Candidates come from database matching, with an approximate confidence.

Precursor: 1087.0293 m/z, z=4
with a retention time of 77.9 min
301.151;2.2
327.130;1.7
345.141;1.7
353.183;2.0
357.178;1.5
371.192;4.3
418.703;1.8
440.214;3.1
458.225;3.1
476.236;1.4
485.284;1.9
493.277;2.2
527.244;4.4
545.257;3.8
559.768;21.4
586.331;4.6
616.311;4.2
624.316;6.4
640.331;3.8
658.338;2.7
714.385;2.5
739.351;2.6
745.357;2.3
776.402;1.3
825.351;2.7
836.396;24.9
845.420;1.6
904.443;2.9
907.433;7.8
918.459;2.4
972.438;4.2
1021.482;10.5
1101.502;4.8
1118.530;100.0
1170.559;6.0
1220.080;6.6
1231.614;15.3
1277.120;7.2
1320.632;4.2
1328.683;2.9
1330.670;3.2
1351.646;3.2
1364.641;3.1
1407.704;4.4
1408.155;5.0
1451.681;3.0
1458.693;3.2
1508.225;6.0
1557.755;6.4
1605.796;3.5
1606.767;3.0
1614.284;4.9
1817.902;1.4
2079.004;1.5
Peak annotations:
internal-QTA	301.151
b4-H2O	371.192
y7(2+)	418.703
b5-H2O	458.225
b5	476.236
y4	493.277
b6-H2O	545.257
y10(2+)	559.768
y11(2+)	616.311
y5	624.316
b7-H2O	658.338
y6	739.351
y7	836.396
y8	907.433
y9	1021.482
y10-NH3	1101.502
y10	1118.530
y11	1231.614
y12	1330.670
b28(2+)	1508.225
b29(2+)	1557.755
b30-NH3(2+)	1605.796
b30(2+)	1614.284
Rank 1: LSTSSSISSADLFDEQRKQTAGNYNLSNVLPNAPDMAQFK (prob. 0.90)
Mods: none
Molecular formula: C186H294N52O66S
Monoisotopic mass: 4344.0968 Da
Mass error: -2.0 ppm
Explained intensity: 71%
Measured neutral mass: 4344.088 Da
Residues the ladder does not order: L1-S5, S6-N28, A37-K40

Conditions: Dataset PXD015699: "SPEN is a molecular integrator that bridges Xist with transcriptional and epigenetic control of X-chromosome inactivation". Sample from Mus musculus. Recorded for this sample: material: nuclear extract; extract: GFP-trap immunoprecipitate. Protein cleavage by trypsin. The peptide ions were fragmented by HCD; the mass spectrometer was Q Exactive HF-X.